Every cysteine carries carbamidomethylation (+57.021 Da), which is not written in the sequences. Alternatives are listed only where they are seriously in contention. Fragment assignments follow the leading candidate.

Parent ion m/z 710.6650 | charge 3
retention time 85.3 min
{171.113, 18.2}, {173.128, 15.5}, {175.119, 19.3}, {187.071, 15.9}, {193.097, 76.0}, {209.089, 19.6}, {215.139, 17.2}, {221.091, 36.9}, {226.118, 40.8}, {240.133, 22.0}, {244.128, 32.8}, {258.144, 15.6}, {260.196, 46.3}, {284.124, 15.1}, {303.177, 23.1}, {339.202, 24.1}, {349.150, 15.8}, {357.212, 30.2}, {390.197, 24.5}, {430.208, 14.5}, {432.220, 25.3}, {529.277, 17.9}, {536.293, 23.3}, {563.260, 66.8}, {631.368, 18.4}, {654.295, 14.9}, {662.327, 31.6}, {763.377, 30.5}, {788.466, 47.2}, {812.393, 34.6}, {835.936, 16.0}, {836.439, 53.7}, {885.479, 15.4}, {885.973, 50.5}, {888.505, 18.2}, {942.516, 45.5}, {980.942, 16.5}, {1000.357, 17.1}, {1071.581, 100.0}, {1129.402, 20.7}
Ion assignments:
y2: 260.196
y5: 631.368
y7: 888.505
b2: 171.113
b9: 1000.357
b10: 1129.402
Plausible peptides:
#1 AVCAHCDADELEKLEEIK (confidence 0.90)
Error: -1.8 ppm
Explained intensity: 12%
Bonds covered: 6 of 17
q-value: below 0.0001
From protein: Transcriptional activator protein FnrL (fnrL, Q5LMN2)
Organism: Ruegeria pomeroyi
Observed mass: 2128.973 Da
Residues the ladder does not order: A1-V2, C3-D9, E12-K13, L14-E16, I17-K18

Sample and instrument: Species in the dataset: Alteromonas macleodii and Ruegeria pomeroyi DSS-3. Conditions of this sample: strain: DSS-3; material: cells; medium: acetate. The enzyme used for digestion was trypsin. Tandem mass spectra were obtained on Orbitrap Fusion.